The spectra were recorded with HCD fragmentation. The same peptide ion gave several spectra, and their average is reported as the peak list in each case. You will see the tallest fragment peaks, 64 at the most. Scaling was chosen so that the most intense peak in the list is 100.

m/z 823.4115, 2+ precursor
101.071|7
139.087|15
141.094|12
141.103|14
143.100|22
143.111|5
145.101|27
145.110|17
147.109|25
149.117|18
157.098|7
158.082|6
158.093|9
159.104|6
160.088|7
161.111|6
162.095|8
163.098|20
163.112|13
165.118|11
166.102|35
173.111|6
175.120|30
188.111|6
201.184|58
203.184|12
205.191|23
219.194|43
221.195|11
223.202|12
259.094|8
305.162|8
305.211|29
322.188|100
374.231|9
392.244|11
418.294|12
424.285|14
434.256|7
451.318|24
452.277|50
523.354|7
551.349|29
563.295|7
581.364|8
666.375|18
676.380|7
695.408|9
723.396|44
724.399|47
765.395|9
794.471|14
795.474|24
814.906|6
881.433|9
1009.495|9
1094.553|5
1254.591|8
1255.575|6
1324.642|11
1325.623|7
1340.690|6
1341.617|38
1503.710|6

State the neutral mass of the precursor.
1644.808 Da; that is (m/z − 1.00728) times 2.

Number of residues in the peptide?
It has 11 residues.

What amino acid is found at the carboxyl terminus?
That is arginine (R).

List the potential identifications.
[+304.2054]-SC[+57.0215]SLEQISDFR
Estimated confidence: 0.99

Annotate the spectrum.
  322.19 y2
  175.12 y1
  305.21 cleaved tag
  392.24 b1
  1324.64 b9
  765.40 y6
  158.09 y1-NH3
  1009.50 b6
  881.43 b5
  1254.59 y10
  305.16 y2-NH3
  101.07 imm Q
  814.91 p-NH3++
  1255.58 y10 iso1
  1094.55 y9